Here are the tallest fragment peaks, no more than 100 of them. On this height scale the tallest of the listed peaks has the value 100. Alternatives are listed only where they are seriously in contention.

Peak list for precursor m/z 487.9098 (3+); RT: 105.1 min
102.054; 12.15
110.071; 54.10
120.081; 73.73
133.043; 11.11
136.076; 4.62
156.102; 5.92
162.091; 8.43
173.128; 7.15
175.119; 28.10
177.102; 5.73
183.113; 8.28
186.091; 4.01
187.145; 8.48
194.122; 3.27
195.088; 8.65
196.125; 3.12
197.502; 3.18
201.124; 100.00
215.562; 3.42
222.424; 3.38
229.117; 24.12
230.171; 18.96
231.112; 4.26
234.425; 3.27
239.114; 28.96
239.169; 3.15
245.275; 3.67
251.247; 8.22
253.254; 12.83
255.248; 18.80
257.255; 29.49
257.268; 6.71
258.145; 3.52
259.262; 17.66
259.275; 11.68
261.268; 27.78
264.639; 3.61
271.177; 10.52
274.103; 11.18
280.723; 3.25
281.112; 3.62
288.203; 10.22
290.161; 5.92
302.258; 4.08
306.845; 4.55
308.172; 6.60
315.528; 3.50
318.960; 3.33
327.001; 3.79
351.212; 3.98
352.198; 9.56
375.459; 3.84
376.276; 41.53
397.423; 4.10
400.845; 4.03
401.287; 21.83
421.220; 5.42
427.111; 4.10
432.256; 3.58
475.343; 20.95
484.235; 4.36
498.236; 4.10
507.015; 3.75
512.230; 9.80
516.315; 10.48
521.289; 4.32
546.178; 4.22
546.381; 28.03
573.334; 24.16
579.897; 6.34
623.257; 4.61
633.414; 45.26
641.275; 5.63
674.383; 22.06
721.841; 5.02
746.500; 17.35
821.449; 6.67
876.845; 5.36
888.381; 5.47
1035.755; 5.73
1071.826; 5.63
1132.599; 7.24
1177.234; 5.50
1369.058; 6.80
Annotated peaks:
y1 +R 175.12
y2 +L 288.20
y3 +I 401.29
y4 +D 516.32
y5 +G 573.33
y6 +T 674.38
y7 +F 821.45
b2 +HT 239.11
b3 +L 352.20
b4 +C[Carbamidomethyl] 512.23
b5 +E 641.28
y2-NH3 271.18
b5-H2O 623.26
a4 484.24
TGD internal 274.10
imm E 102.05
imm H 110.07
imm F 120.08
imm C(cam) 133.04
Possible peptides:
1. HTLC[Carbamidomethyl]EFTGDILR 99%
Mods: carbamidomethylation on C4; Molecular formula: C63H100N18O20S; Calculated mass: 1460.7082 Da; Matched intensity: 35%; Backbone bonds with an ion: 10 of 11; Protein match: Vacuolar proton pump subunit B (MGAL_10B038217, A0A8B6E240); Taxon: Mytilus galloprovincialis; Observed mass: 1460.708 Da

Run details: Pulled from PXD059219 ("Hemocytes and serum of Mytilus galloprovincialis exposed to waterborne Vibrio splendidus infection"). The sample analysed here came from Mytilus galloprovincialis. Recorded for this sample: run type: fraction series; material: hemocytes; tmt mix: 5 control and 5 Vibrio splendidus infected pools; fraction: high pH fraction 3. The protease used was trypsin. The experiment used LTQ Orbitrap Elite as its mass spectrometer.